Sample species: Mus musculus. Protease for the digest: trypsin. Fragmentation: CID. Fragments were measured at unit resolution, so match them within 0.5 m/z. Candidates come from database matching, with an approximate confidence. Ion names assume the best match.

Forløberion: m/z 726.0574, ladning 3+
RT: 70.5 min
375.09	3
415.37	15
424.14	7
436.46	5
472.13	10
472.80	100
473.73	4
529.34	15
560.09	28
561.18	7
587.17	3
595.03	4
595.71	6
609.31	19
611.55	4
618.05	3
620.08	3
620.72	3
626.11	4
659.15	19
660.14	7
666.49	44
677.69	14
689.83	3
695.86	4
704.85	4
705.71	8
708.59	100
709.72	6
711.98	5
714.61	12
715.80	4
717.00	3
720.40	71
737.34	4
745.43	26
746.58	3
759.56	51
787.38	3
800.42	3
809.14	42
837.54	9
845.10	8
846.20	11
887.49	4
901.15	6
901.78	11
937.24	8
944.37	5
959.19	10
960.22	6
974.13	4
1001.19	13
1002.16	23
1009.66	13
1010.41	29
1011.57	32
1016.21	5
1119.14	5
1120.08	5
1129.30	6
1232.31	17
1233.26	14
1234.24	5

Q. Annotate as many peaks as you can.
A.
  375.09 y3
  659.15 y6
  845.10 y7
  959.19 y8
  1232.31 y10
  587.17 b1
  415.37 b3^2+
  944.37 b4
  472.80 b4^2+
  529.34 b5^2+
  609.31 b6^2+
  666.49 b7^2+
  759.56 b8^2+
  809.14 b9^2+
  837.54 b10^2+
  901.78 b11^2+
  937.24 b12^2+
  1001.19 b13^2+
  560.09 y5 or y9^2+
  660.14 y6 iso1
  960.22 y8 iso1
  1233.26 y10 iso1

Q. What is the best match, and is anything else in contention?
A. (+229.16)-K(+229.16)LEDLC(+57.02)NWVGQAER (confidence 99%)

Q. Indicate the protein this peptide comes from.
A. Microtubule-actin cross-linking factor 1, isoforms 1/2/3/4 (Macf1, Q9QXZ0), residues 3582 to 3595.

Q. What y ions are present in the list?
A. y3, y6, y7, y8 and y10.

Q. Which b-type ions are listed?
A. b1, b3, b4, b5, b6, b7, b8, b9, b10, b11, b12 and b13.

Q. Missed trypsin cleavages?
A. 1 missed, following K1.